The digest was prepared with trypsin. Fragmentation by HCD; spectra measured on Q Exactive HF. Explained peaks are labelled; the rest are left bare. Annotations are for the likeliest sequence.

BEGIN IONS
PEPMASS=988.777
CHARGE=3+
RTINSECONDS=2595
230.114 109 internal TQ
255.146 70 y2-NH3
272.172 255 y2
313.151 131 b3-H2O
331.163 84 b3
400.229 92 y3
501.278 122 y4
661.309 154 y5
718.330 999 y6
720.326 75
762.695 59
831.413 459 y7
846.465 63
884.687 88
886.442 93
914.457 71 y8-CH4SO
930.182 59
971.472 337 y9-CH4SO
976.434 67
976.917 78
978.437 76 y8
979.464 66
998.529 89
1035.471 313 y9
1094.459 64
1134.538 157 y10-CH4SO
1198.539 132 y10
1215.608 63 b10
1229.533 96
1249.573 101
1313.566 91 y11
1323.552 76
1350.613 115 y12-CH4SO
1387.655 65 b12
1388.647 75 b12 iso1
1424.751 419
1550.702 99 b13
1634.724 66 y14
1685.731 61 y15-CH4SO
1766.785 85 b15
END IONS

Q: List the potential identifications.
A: {"TTQLTQYLHEDGYTDYGM[Oxidation]IGC[Carbamidomethyl]TQPR": "near certain"}